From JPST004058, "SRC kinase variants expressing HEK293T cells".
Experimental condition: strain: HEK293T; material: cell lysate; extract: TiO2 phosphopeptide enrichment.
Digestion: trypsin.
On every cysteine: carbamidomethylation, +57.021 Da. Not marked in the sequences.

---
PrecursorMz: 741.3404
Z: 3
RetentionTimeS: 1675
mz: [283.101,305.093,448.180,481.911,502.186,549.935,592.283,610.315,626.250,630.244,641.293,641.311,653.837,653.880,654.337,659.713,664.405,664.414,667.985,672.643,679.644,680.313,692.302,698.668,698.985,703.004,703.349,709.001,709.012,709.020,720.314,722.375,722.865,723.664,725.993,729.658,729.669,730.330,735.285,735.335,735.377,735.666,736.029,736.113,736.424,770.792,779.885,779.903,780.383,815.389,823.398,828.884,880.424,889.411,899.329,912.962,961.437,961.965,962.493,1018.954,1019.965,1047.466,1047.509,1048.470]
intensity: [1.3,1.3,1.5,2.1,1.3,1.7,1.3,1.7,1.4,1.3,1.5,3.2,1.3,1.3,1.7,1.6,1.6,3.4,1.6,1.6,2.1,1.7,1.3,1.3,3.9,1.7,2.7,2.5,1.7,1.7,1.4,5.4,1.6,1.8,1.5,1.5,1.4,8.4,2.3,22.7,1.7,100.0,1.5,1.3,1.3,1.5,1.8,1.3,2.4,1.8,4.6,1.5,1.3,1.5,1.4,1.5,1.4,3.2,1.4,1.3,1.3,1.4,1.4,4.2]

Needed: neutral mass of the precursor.
(m/z − 1.00728) × 3 = 2220.999 Da.

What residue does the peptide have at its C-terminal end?
Arginine, i.e. R.

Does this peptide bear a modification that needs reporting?
Yes, it bears phosphorylation on Y11.

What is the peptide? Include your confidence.
QGDFESDHSGY(ph)VRPVPVPR (0.99)

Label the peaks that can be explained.
283.101,b3-H2O+
448.180,b4+
502.186,b9++
610.315,y10++
653.837,y11++
654.337,y11++ isotope
664.414,y6+
679.644,y17+++
722.375,y12++
735.335,precursor-H2O+++
735.666,precursor-NH3+++
770.792,b13-H2O++
779.885,y13++
780.383,y13++ isotope
823.398,y14++
899.329,b8-NH3+
961.437,y16++
1018.954,y17++
1047.466,y18++